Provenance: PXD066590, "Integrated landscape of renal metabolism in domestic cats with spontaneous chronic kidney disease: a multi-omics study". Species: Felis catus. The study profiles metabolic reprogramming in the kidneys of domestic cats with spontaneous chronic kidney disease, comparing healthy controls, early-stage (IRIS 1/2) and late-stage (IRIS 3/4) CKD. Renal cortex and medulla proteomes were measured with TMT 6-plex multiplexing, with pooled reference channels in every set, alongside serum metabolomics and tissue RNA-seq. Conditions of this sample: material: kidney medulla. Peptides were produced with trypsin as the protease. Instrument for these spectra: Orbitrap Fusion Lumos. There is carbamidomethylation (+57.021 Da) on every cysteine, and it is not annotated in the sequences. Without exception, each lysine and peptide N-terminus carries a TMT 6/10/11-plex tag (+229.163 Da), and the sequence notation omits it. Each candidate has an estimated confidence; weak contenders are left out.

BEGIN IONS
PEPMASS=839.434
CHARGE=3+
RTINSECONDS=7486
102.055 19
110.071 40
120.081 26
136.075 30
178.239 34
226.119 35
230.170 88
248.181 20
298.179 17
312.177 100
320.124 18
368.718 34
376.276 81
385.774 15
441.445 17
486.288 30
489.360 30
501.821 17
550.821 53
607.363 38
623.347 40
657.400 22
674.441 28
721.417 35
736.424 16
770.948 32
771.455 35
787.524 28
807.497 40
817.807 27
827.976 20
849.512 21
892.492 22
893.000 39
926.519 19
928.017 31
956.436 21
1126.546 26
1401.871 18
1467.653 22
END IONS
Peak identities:
y7: 956.44
y9 +GI: 1126.55
y12 +PED: 1467.65
b3 +QGA: 486.29
b4 +H: 623.35
b4^2: 312.18
b5 +I: 736.42
b5^2: 368.72
b6 +I: 849.51
imm. E: 102.06
imm. H: 110.07
imm. F: 120.08
imm. Y: 136.08
whole tag: 230.17
Interpretation: QGAHIIVTPEDGIYGWNFNR [probable, 90%]
Calculated monoisotopic mass: 2515.2811 Da
Matched intensity: 40%
Source protein: Pantetheinase (VNN1, A0ABI7XA64)
Species: Felis catus
Measured neutral mass: 2515.280 Da
Order not fixed by the main ion series: Q1-A3, V7-T8, P9-D11, G12-I13, Y14-R20